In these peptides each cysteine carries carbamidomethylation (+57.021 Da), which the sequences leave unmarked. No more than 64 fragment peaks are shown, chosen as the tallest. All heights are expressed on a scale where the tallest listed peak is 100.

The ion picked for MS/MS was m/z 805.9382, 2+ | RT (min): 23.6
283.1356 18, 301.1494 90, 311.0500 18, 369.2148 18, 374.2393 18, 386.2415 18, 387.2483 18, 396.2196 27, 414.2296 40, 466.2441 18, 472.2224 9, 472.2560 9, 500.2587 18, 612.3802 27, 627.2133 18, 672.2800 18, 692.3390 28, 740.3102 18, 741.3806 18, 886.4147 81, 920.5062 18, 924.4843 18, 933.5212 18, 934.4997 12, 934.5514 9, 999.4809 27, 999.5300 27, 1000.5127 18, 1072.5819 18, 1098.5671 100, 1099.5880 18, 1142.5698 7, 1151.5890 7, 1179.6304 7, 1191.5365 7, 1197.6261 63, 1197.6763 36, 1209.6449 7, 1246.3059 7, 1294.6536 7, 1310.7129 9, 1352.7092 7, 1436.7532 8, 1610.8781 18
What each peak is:
374.2393,y4
692.3390,y7
886.4147,y9
500.2587,y10^2
1098.5671,y11
1197.6261,y12
1310.7129,y13
301.1494,b3
414.2296,b4
612.3802,b6
1294.6536,b13
1179.6304,y12-18
283.1356,b3-18
396.2196,b4-18
386.2415,a4
Ranking:
- VSNIVVIGHSACGGIK, confident
Elemental formula: C69H119N21O21S; Explained intensity: 55%; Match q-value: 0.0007; From protein: Carbonic anhydrase (LOC101498889, A0A3Q7K750); Species: Cicer arietinum; Observed mass: 1609.862 Da; Residues the ladder does not order: V1-N3, G8-H9, S10-C12, G14-K16

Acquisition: The sample analysed here came from Cicer arietinum. Proteins were cut into peptides with trypsin. Recorded on TripleTOF 6600.